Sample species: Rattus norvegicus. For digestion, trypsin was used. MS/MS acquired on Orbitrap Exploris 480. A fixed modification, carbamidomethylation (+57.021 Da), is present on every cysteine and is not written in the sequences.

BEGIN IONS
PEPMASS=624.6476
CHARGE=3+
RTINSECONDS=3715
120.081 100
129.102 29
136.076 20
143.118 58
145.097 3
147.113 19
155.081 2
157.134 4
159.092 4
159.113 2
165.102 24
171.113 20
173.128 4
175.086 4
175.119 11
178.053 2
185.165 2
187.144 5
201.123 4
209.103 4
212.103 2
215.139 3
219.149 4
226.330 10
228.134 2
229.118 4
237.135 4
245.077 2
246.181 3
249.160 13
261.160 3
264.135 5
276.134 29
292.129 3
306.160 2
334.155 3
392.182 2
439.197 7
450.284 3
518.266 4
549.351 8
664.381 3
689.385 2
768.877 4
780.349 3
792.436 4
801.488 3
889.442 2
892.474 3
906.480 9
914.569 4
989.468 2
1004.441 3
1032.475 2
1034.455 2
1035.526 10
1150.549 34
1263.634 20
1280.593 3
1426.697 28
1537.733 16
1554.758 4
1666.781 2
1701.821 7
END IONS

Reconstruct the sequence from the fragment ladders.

Precursor neutral mass is 1870.921 Da (m/z 624.6476, charge state 3+).

Here is the y series, read from the C-terminus and starting from water plus a proton (19.018):
y1 147.113: +128.095 = K
y2 246.181: +99.068 = V
y4 549.351: +303.170 = a gap consistent with F + R
y5 664.381: +115.030 = D
y6 792.436: +128.055 = Q
y7 906.480: +114.044 = N
y8 1035.526: +129.046 = E
y9 1150.549: +115.023 = D
y10 1263.634: +113.085 = L/I
y11 1426.697: +163.063 = Y
y12 1554.758: +128.061 = Q
y13 1701.821: +147.063 = F
Between the last y ion and the whole peptide (MH+): 170.11 = a gap consistent with A + V, or G + L/I

Sequence with mass gaps: {170.11}FQYLDENQD{303.170}VK. I and L are not distinguished.

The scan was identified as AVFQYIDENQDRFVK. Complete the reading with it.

170.11: AV, 170.106 by calculation
303.170: RF, 303.170 by calculation
Its calculated mass is 1870.921 Da, and the precursor gives 1870.921.

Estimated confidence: 99%
Fragment assignments:
  147.113 y1
  246.181 y2
  549.351 y4
  664.381 y5
  792.436 y6
  906.480 y7
  1035.526 y8
  518.266 y8++
  1150.549 y9
  1263.634 y10
  1426.697 y11
  1554.758 y12
  1701.821 y13
  171.113 b2
  129.102 y1-H2O
  1537.733 y12-NH3
  768.877 y12-H2O++
  143.118 a2
  201.123 int. ID-CO
  229.118 int. ID
  245.077 int. DE
  264.135 int. QY-CO
  276.134 int. FQ
  292.129 int. QY
  392.182 int. YID
  439.197 int. FQY
  120.081 F immonium
  136.076 Y immonium